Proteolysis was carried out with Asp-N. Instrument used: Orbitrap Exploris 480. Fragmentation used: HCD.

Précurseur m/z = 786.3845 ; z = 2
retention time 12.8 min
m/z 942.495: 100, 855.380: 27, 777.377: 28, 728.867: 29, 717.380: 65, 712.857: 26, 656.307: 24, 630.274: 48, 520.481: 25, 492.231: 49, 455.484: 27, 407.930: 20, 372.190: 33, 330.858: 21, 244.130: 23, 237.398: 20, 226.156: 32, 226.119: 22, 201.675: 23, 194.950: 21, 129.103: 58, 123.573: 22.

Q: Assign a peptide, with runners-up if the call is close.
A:
1) DKQEEPQPKKESE	very strong, 99%

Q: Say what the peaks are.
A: 226.12 is b2-H2O | 226.16 is internal-PK | 244.13 is b2 | 372.19 is b3 | 492.23 is y4 | 630.27 is b5 | 656.31 is y11-NH3++ | 712.86 is b12++ | 717.38 is y6 | 728.87 is y12++ | 777.38 is precursor-H2O++ | 855.38 is b7 | 942.50 is y8

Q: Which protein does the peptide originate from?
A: SWI/SNF-related matrix-associated actin-dependent regulator of chromatin subfamily E member 1-like isoform X1 (LOC113500358, A0A7E5W8B8), residues 578 to 590.

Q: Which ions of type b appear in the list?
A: b2, b3, b5, b7 and b12.

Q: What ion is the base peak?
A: For m/z 942.495, the assignment is y8: the last 8 residues (PQPKKESE), charge 1+.